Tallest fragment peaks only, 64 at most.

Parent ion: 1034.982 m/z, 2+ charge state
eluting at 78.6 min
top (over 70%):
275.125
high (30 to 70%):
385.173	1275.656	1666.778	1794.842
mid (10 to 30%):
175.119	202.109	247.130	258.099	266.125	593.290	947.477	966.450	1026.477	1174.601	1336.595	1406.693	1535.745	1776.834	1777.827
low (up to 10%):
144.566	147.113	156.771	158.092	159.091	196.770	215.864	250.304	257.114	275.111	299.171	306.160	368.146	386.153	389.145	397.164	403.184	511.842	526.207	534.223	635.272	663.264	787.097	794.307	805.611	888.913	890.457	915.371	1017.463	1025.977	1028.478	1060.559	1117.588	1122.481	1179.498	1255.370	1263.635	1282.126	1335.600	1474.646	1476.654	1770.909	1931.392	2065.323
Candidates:
- HHQMEMTGGLGPSIGMVMR (almost certain, 99%)
Modifications: none
Formula: C85H141N27O25S4
Matched intensity: 76%
Cleavages seen: 14 of 18
Precursor neutral mass: 2067.949 Da
Order not shown by the fragments: P12-I14, G15-V17
Peaks accounted for: 158.092 is y1-NH3, 175.119 is y1, 247.130 is a2, 257.114 is b2-H2O, 266.125 is internal-HQ, 275.125 is b2, 306.160 is y2, 385.173 is b3-H2O, 386.153 is b3-NH3, 389.145 is internal-QME, 397.164 is internal-HQM, 403.184 is b3, 526.207 is internal-HQME, 534.223 is b4, 593.290 is y5, 635.272 is a5, 663.264 is b5, 794.307 is b6, 888.913 is y17-H2O(2+), 890.457 is y8, 947.477 is y9, 966.450 is y18(2+), 1025.977 is precursor-H2O(2+), 1026.477 is precursor-NH3(2+), 1060.559 is y10, 1117.588 is y11, 1122.481 is b10, 1174.601 is y12, 1179.498 is b11, 1275.656 is y13, 1406.693 is y14, 1535.745 is y15, 1666.778 is y16, 1776.834 is y17-H2O, 1777.827 is y17-NH3, 1794.842 is y17

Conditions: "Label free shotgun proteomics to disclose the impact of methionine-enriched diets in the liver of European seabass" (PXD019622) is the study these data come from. Origin (species): Dicentrarchus labrax. Sample details: material: liver; time: 85 days of feeding. The protease here was trypsin. Spectrometer: Q Exactive.